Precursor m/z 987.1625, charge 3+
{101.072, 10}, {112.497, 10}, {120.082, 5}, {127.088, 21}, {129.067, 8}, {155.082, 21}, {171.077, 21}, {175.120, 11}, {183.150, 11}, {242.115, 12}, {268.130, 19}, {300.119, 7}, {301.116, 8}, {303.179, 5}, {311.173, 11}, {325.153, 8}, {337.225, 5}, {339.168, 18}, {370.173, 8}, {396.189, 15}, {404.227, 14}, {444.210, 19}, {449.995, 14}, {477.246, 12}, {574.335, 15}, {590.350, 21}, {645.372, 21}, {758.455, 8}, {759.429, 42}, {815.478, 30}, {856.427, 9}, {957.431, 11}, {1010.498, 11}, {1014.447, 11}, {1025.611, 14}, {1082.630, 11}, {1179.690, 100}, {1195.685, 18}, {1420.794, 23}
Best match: GDAGQP[Oxidation]GEKGSP[Oxidation]GAQGP[Oxidation]P[Oxidation]GAPGPLGIAGITGAR 0.30
Ions assigned:
mz,ion
1179.69,y13
815.48,y9
1420.79,y16
155.08,internal-PG
590.35,y13²⁺
127.09,internal-PG-CO
171.08,internal-P[Oxidation]G
645.37,y7
339.17,internal-P[Oxidation]GAP
574.34,y6
396.19,internal-P[Oxidation]GAPG
1025.61,y11
404.23,y4
242.12,internal-QP[Oxidation]
1082.63,y12
175.12,y1
101.07,imm(Q)
758.46,y8
301.12,b4
129.07,internal-AG
370.17,internal-AGQP[Oxidation]
300.12,internal-P[Oxidation]GE
303.18,y3

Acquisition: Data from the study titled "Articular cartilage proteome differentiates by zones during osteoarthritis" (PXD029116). Organism of origin: Homo sapiens. Digest: trypsin. Acquisition instrument: Q Exactive.